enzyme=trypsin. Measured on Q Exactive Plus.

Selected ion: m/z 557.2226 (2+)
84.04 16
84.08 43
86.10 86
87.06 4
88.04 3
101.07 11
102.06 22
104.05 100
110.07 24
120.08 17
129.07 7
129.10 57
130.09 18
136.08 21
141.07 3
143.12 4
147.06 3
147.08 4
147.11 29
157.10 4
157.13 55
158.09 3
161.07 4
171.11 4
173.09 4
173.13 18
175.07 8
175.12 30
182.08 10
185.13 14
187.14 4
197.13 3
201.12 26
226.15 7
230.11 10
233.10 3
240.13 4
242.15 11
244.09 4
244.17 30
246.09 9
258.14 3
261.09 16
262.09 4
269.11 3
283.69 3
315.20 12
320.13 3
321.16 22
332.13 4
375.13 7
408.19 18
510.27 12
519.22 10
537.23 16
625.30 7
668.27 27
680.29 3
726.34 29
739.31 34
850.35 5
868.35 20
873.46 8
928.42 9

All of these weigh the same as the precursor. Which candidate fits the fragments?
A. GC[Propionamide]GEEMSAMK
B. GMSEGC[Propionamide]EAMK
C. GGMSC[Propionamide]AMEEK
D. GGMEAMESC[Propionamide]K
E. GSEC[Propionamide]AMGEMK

D
b and y ions matched: 1 for A, 1 for B, 3 for C, 9 for D and 1 for E.

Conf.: good
Fragment assignments:
147.11 y1
321.16 y2
408.19 y3
537.23 y4
668.27 y5
739.31 y6
868.35 y7
246.09 b3
375.13 b4
129.10 y1-H2O
130.09 y1-NH3
519.22 y4-H2O
850.35 y7-H2O
87.06 a2
332.13 int. MEA
84.04 Imm-E-H2O
84.08 Imm-K-NH3
102.06 Imm-E
104.05 Imm-M